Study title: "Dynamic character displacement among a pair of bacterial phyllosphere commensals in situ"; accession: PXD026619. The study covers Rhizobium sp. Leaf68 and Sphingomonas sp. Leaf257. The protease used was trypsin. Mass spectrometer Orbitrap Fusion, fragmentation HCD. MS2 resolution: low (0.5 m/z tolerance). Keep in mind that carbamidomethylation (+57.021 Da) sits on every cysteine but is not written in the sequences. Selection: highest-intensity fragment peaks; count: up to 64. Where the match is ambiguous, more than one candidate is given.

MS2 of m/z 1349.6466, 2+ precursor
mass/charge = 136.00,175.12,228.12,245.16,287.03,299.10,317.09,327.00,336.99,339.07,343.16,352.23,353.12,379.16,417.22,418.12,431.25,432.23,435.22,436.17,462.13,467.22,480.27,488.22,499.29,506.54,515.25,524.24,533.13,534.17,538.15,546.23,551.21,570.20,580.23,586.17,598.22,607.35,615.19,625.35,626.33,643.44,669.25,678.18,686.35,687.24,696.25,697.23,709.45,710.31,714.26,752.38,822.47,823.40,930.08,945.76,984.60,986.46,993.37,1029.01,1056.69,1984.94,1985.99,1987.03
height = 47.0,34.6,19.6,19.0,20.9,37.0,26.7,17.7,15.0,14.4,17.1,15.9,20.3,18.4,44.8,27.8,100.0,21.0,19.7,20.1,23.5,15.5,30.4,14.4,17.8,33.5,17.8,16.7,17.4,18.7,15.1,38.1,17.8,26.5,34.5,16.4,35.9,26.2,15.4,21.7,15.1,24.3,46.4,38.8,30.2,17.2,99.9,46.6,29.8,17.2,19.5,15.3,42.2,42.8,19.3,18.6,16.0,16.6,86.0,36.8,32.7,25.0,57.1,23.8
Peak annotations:
- 175.12: y1
- 431.25: y3
- 546.23: y4
- 709.45: y5
- 822.47: y6
- 1056.69: y8
- 1984.94: y18
- 993.37: y18++
- 317.09: b4
- 480.27: b5
- 643.44: b6
- 714.26: b7
- 228.12: b3-H2O
- 299.10: b4-H2O
- 462.13: b5-H2O
- 625.35: b6-H2O
- 696.25: b7-H2O
- 615.19: a6
- 686.35: a7
- 136.00: immonium Y
- 432.23: y3 M+1
- 697.23: b7-H2O M+1
- 710.31: y5 M+1
Ranking:
#1 TGSAYYAPATSGIAMAEAYLYDQKR: strong, 90%
Modified residues: none | Formula: C120H180N30O39S | Monoisotopic mass: 2697.2745 Da | Matched intensity: 48% | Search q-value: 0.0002 | From protein: Malate dehydrogenase (mdh, A0A7Y7QVV7) | Protein positions: 228-252